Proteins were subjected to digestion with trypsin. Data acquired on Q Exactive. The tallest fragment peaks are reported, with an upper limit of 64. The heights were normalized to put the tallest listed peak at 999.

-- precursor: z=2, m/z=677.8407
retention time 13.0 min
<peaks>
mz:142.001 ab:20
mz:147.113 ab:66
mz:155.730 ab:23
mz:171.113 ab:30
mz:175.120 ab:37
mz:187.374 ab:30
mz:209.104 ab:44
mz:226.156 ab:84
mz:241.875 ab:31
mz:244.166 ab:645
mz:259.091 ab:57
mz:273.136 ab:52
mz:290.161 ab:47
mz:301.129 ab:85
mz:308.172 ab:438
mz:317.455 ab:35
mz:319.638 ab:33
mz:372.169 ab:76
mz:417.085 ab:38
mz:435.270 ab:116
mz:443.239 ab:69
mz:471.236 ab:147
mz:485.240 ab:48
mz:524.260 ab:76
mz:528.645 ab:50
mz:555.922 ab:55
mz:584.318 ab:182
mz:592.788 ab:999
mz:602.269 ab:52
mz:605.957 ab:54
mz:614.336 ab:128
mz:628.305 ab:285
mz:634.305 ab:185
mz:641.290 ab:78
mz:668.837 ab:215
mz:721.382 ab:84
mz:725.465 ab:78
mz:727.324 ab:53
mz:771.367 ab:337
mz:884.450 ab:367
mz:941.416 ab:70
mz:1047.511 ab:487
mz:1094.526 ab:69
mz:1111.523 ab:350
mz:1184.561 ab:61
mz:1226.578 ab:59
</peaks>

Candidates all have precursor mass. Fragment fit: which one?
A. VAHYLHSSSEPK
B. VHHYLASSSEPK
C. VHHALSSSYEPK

VAHYLHSSSEPK, candidate A.

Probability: 0.99
Fragment ions: 147.113 -> y1, 171.113 -> b2, 209.104 -> internal AH, 226.156 -> y2-H2O, 244.166 -> y2, 273.136 -> internal HY-CO, 290.161 -> b3-H2O, 301.129 -> internal HY, 308.172 -> b3, 372.169 -> internal AHY, 443.239 -> a4, 471.236 -> b4, 524.260 -> y9 2+, 584.318 -> b5, 592.788 -> y10 2+, 628.305 -> y11 2+, 634.305 -> y6, 668.837 -> prec-H2O 2+, 721.382 -> b6, 771.367 -> y7, 884.450 -> y8, 1047.511 -> y9, 1111.523 -> b10, 1184.561 -> y10